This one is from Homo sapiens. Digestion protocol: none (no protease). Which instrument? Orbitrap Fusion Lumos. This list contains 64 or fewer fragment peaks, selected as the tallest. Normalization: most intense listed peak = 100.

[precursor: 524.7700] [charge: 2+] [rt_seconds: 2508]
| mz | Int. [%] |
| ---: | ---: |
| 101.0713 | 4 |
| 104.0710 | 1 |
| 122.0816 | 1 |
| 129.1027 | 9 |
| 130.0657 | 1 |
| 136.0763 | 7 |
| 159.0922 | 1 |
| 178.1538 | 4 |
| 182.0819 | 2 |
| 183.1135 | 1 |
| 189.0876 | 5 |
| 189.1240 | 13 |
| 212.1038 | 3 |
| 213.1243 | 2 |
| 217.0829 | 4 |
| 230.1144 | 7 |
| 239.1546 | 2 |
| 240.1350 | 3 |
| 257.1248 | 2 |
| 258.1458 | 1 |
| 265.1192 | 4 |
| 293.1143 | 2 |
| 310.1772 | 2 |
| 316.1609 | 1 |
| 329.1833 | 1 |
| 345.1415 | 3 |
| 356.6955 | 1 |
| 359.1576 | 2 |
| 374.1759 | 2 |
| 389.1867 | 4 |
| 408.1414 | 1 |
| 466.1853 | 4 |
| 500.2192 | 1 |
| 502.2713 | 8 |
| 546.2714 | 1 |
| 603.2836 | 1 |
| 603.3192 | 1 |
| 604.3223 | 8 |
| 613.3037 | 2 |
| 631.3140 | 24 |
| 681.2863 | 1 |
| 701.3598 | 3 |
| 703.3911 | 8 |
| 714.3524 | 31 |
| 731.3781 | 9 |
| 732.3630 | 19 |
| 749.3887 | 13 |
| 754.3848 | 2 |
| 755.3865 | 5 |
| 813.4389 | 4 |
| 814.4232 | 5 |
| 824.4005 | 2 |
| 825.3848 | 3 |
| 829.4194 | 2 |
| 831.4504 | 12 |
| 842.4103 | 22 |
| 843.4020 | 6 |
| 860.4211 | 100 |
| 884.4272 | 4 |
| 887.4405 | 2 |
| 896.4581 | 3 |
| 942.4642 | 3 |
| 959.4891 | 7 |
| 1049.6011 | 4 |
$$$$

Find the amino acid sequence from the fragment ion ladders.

From precursor m/z 524.7700 and charge 2+, the neutral mass comes to 1047.525 Da.

The b-ion series, read from the N-terminus, with a start of 1.007 (one proton):
b2 258.1458: +257.1385 = a gap that could be E + K, or R + T
b3 389.1867: +131.0409 = M
b4 502.2713: +113.0846 = L/I
b5 631.3140: +129.0427 = E
b6 732.3630: +101.0490 = T
b7 860.4211: +128.0581 = Q
b8 959.4891: +99.0680 = V
Remainder from the last b ion to MH+ minus water: 71.03 = A

Sequence with mass gaps: [257.1385 Da]MLETQVA. Leu and Ile weigh the same, so both are written L.

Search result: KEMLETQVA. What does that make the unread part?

257.1385 Da is KE, whose residues add up to 257.138.
Peptide mass: 1047.527 Da (calculated).

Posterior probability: 99%
What each peak is:
189.1240	y2
258.1458	b2
389.1867	b3
502.2713	b4
631.3140	b5
316.1609	b5++
732.3630	b6
860.4211	b7
959.4891	b8
240.1350	b2-H2O
613.3037	b5-H2O
714.3524	b6-H2O
842.4103	b7-H2O
843.4020	b7-NH3
942.4642	b8-NH3
603.3192	a5
212.1038	TQ-H2O internal
230.1144	TQ internal
329.1833	TQV internal
359.1576	ETQ internal
374.1759	EML internal
101.0713	imm. Q
Another precursor seems to contribute: SEQVTRWAA (2+, m/z 524.26): b2 217.0829, b3 345.1415, y5 604.3223, b6 701.3598, y6 703.3911, y7 831.4504, b7 887.4405